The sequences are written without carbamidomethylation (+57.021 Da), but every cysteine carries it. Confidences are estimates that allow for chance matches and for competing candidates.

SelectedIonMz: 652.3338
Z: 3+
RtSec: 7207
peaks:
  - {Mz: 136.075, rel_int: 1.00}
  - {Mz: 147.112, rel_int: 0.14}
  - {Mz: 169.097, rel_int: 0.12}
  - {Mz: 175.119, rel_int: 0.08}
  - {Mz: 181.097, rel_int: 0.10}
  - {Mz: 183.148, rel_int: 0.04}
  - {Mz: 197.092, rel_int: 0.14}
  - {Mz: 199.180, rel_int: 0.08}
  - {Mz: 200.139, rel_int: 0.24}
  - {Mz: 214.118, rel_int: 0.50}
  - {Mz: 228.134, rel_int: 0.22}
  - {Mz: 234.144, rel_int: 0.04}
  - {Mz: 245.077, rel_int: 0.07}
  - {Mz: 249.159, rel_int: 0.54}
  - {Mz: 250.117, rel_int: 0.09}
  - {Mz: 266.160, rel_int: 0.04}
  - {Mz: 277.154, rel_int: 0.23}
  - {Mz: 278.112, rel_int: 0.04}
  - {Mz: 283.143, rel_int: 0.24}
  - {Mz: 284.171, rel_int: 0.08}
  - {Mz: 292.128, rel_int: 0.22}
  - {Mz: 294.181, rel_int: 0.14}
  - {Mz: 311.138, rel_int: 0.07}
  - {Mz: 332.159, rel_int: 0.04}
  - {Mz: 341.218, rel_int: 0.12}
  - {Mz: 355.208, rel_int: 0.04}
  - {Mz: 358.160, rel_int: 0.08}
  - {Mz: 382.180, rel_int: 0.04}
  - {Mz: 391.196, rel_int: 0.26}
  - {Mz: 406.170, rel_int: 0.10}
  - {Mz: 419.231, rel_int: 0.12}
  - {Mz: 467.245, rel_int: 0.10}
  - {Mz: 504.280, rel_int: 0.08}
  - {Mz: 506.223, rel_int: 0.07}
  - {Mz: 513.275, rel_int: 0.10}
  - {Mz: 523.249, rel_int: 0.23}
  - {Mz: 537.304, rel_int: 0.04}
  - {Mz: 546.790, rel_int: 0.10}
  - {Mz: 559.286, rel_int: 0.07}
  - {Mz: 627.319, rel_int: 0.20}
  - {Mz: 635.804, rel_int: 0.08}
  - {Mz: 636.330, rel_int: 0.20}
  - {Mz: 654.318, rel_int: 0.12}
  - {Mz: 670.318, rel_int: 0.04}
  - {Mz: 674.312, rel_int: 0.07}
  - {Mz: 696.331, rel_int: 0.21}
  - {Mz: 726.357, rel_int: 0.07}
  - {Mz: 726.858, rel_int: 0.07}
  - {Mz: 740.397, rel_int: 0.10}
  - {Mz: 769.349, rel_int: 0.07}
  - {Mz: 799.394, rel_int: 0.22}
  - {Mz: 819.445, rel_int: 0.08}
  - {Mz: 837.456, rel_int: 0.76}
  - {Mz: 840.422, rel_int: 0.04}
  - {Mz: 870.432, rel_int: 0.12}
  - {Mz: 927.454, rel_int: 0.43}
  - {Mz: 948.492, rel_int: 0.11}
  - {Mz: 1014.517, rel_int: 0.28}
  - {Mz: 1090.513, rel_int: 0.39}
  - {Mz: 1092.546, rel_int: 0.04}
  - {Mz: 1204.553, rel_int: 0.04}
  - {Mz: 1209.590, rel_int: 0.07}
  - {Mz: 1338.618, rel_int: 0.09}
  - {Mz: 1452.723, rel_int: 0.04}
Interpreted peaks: 147.112: y1; 284.171: y2; 355.208: y3; 513.275: y5; 627.319: y6; 740.397: y7; 837.456: y8; 419.231: y8++; 1209.590: y11; 1338.618: y12; 726.357: y13++; 277.154: b2; 391.196: b3; 504.280: b4; 266.160: y2-H2O; 819.445: y8-H2O; 948.492: y9-NH3; 249.159: a2; 200.139: int. LN-CO; 228.134: int. LN; 245.077: int. ED; 341.218: int. LNI; 358.160: int. LED; 136.075: immonium Y; 726.858: y13++ iso1
Best candidate: YLNILEDEQPLNSAAHK
Posterior probability: 0.99
Alternative assignments: none close
Monoisotopic mass: 1953.9796 Da | Precursor error: -0.0 ppm | Explained intensity: 49% | Cleavages seen: 12 of 16 | Protein match: Pericentriolar material 1 protein (PCM1, Q15154) | Residues whose order the peaks leave open: Y1-L2, D7-Q9, S13-A14

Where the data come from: organism=Homo sapiens. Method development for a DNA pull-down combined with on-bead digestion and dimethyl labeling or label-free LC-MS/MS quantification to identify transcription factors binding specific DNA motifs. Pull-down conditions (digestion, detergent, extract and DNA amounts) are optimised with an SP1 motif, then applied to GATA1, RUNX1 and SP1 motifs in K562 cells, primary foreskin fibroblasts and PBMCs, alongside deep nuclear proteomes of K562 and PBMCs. The sample: strain: K562; treatment: none (nuclear proteome); extract: nuclear extract, FASP digest; method: label-free, SAX fractionation; fraction: SAX pH 6. Frag. method: HCD.